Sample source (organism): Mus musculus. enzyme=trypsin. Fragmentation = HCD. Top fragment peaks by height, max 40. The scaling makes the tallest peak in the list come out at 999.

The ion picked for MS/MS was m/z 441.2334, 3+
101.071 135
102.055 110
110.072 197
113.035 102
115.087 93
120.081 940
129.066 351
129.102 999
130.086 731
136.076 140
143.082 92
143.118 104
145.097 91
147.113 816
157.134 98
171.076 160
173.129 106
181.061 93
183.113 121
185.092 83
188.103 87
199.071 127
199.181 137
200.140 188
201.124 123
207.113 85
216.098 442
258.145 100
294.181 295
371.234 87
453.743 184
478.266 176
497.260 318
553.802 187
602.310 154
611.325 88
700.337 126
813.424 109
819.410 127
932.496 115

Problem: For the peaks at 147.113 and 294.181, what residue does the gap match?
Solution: The distance between the peaks is 147.068, which fits the residue mass of phenylalanine (F), 147.068.

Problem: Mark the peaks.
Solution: y1-H2O (129.102) | imm(F) (120.081) | y1 (147.113) | y1-NH3 (130.086) | b2 (216.098) | y9^2 (497.260) | y2 (294.181) | y10^2 (553.802) | y8^2 (453.743) | y4 (478.266) | y11-NH3^2 (602.310) | imm(Q) (101.071) | b2-NH3 (199.071) | internal LS (201.124) | internal LS-H2O (183.113) | internal LS-CO (173.129) | internal LSG (258.145) | b6-H2O (611.325) | a2 (188.103) | internal SP (185.092)

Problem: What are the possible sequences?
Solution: TNLSGRQSPSFK
Confidence: firm